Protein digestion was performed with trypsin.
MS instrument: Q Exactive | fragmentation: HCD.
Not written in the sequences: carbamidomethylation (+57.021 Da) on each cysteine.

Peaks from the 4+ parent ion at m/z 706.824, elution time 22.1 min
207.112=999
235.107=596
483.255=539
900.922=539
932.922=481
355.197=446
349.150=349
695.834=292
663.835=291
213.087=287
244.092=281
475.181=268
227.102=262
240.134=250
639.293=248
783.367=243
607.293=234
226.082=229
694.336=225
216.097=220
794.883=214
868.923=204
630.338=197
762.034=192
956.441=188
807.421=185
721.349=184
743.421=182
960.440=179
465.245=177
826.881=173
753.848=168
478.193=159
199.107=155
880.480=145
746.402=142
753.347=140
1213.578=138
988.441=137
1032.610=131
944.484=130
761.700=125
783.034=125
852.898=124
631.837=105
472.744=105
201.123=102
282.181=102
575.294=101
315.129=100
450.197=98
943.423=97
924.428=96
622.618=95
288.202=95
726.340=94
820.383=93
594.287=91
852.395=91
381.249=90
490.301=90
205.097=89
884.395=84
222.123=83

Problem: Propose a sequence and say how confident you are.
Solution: YANEPEKQPDFDLGM(+15.99)EHLCM(+15.99)VLR (near certain, 99%)

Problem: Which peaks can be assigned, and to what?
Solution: 207.112 is a2; 235.107 is b2; 288.202 is y2; 315.129 is internal ANE; 349.150 is b3; 355.197 is internal PEK; 450.197 is a4; 472.744 is y7^2+; 475.181 is internal PDFD; 478.193 is b4; 483.255 is internal PEKQ; 607.293 is y10-64^2+; 630.338 is y5-64; 639.293 is y10^2+; 663.835 is y11-64^2+; 694.336 is y5; 695.834 is y11^2+; 721.349 is y12-64^2+; 743.421 is y6-64; 753.347 is y12^2+; 753.848 is y12^2+ M+1; 783.034 is y19^3+; 783.367 is y19^3+ M+1; 794.883 is y13-64^2+; 807.421 is y6; 826.881 is y13^2+; 852.395 is y14-64^2+; 852.898 is y14-64^2+ M+1; 880.480 is y7-64; 884.395 is y14^2+; 900.922 is y15-64^2+; 932.922 is y15^2+; 943.423 is b8-17; 944.484 is y7; 960.440 is b8; 988.441 is y16-17^2+; 1213.578 is y10-64

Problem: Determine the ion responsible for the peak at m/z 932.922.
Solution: The ion at m/z 932.922 is y15^2+, corresponding to the last 15 residues (PDFDLGMEHLCMVLR), charge 2+.